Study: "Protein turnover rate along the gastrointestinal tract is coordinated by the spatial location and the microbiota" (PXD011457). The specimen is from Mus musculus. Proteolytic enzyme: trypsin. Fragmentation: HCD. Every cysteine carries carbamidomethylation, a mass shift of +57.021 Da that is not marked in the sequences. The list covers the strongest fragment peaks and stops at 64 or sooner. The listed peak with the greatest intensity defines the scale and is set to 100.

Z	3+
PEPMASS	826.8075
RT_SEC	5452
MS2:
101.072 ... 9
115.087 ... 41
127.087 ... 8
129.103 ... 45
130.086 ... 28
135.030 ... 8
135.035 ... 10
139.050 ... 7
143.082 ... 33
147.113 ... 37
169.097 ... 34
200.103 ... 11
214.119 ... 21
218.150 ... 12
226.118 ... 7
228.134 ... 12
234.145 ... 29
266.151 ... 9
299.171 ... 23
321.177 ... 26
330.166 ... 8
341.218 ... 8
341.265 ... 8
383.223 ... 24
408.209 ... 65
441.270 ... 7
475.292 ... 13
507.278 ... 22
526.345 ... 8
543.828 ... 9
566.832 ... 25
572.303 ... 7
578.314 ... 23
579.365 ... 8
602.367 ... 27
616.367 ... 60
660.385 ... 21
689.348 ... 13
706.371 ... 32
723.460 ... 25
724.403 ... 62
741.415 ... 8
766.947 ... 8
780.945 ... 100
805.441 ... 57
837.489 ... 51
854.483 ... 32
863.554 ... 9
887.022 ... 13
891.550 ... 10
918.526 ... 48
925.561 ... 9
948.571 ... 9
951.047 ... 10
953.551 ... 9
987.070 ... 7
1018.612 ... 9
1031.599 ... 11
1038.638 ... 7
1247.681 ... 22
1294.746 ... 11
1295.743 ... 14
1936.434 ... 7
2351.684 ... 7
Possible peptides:
#1 AAAPRKKPAGPSVSELIVQAVSSSK: 99%
Modifications: none
Monoisotopic mass: 2477.3966 Da
Precursor error: +1.7 ppm
Explained intensity: 76%
Cleavages seen: 17 of 24
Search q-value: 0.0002
Organism: Mus musculus
Order not shown by the fragments: P4-K7, P8-A9, P11-S12, S14-E15
Interpreted peaks:
101.072	Imm-Q
115.087	a2
129.103	y1-H2O
130.086	y1-NH3
143.082	b2
147.113	y1
169.097	internal-AP
200.103	internal-QA
214.119	b3
226.118	internal-PAG
228.134	internal-VQ
234.145	y2
299.171	internal-VQA
321.177	y3
330.166	internal-SEL
341.218	internal-IVQ
408.209	y4
507.278	y5
566.832	b12++
578.314	y6
616.367	b13++
689.348	y7-NH3
706.371	y7
723.460	b7
724.403	b15++
780.945	b16++
805.441	y8
837.489	b17++
863.554	a9
887.022	b18++
891.550	b9
918.526	y9
948.571	b10
951.047	b19++
1247.681	y12